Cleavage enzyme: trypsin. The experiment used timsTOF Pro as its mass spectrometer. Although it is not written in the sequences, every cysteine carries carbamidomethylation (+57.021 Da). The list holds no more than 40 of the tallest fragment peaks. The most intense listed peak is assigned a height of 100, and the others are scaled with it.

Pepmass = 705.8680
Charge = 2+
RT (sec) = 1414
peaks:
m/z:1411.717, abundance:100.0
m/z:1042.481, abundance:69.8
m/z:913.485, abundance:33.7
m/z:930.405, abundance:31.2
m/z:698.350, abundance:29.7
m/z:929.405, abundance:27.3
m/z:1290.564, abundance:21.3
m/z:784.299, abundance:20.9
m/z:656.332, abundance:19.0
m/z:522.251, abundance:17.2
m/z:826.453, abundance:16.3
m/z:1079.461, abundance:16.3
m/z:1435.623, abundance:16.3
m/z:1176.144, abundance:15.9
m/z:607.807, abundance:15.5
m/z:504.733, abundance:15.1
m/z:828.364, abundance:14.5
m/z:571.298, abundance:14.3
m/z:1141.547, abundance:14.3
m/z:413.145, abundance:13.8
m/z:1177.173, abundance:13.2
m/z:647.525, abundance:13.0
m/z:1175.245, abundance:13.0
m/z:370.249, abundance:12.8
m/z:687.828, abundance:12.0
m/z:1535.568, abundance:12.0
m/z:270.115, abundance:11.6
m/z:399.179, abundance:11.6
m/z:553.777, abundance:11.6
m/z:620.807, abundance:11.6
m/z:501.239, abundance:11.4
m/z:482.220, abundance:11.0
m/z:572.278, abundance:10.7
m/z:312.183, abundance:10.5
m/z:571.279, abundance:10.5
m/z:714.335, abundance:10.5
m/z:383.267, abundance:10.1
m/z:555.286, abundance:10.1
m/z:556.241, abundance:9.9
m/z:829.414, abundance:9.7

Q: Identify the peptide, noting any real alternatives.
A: VAVVITDGQTDHR
Certainty: very high, 99%

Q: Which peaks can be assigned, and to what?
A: {"312.18": "y2", "571.28": "y10 2+", "620.81": "y11 2+", "656.33": "y12 2+", "828.36": "y7", "929.41": "y8", "930.41": "y8 M+1", "1042.48": "y9", "1141.55": "y10"}

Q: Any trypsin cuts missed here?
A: No site was missed.

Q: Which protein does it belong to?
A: Collagen alpha-1(XXVIII) chain-like (LOC113059287, A0A6P6LFU0, Carassius auratus), residues 905 to 917 (shared; other genes: 12).

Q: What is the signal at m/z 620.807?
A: Peak at m/z 620.807, assigned y11 2+: the last 11 residues (VVITDGQTDHR), charge 2+.

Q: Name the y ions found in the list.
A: y2, y7, y8, y9, y10, y11 and y12.